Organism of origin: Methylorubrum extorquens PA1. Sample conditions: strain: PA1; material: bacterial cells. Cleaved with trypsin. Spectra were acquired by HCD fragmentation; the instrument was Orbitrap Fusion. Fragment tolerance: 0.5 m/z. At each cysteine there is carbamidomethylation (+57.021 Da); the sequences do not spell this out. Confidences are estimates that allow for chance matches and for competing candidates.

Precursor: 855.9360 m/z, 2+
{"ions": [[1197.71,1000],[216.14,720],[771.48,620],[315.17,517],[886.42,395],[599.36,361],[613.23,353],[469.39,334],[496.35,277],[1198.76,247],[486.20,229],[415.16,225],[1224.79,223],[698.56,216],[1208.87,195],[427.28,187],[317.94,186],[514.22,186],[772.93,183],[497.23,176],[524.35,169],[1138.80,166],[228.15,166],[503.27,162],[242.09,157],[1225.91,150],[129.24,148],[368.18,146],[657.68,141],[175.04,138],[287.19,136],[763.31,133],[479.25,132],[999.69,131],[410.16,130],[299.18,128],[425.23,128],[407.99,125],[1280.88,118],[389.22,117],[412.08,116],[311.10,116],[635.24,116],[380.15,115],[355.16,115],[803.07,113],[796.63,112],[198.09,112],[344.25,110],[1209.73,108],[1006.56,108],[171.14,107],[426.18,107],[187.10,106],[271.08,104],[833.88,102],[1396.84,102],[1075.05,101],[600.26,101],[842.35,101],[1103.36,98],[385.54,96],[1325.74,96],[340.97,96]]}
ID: SQVAGAPTIDPEGVVDR
Probability: 0.99
Close rivals: none
Theoretical neutral mass: 1709.8584 Da; Cleavages seen: 8 of 16; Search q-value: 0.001; Observed mass: 1709.857 Da
Peak labels: y11 at 1197.71, b2 at 216.14, y7 at 771.48, b3 at 315.17, y8 at 886.42, y11++ at 599.36, b6-H2O at 496.35, y11 isotope at 1198.76, a6 at 486.20, a5 at 415.16, b6 at 514.22, b4-H2O at 368.18, y1 at 175.04, a3 at 287.19, b5-H2O at 425.23, y3 at 389.22, b2-H2O at 198.09, y14 at 1396.84, y13 at 1325.74